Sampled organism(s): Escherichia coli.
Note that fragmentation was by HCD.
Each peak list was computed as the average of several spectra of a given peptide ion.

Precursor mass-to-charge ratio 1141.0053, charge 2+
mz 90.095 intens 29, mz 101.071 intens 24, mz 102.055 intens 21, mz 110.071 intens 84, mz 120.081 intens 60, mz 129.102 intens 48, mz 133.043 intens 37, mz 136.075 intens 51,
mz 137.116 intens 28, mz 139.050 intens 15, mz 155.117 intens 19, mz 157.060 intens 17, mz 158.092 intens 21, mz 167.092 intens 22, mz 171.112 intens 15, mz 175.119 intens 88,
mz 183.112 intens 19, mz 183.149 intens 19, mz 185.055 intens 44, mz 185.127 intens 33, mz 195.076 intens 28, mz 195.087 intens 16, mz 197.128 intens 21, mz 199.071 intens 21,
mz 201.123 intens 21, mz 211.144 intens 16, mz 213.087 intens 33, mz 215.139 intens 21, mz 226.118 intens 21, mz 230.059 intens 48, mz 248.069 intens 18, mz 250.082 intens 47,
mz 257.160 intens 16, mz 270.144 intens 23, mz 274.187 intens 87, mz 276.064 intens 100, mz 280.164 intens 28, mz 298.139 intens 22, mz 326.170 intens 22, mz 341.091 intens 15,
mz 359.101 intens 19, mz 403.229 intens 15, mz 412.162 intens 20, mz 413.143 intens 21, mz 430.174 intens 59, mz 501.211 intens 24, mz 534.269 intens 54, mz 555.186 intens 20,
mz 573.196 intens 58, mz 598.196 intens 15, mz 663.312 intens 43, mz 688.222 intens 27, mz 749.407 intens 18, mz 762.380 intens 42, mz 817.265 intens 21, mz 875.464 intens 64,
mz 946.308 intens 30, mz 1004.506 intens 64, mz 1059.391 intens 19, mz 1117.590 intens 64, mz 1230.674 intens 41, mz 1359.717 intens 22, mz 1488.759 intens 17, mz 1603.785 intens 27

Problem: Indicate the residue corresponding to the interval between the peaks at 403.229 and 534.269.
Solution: The match is methionine (M): gap 131.040, residue mass 131.040.

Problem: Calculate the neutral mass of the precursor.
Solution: The m/z less the proton mass (1.00728), all multiplied by 2, is 2279.996 Da.

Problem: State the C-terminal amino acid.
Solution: Arginine [R].

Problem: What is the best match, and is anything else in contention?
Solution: C(cam)DM(cam)VDDEELLELVEMEVR (confidence 90%); C(cam)DMVD(cam)DEELLELVEMEVR (confidence 10%)

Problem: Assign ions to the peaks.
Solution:
imm. E 102.055
a1 133.043
y1-NH3 158.092
y1 175.119
a2 248.069
y2-NH3 257.160
y2 274.187
b2 276.064
y3 403.229
y4 534.269
y5 663.312
y6 762.380
y7 875.464
y8 1004.506
y9 1117.590
y10 1230.674
y11 1359.717
y12 1488.759
y13 1603.785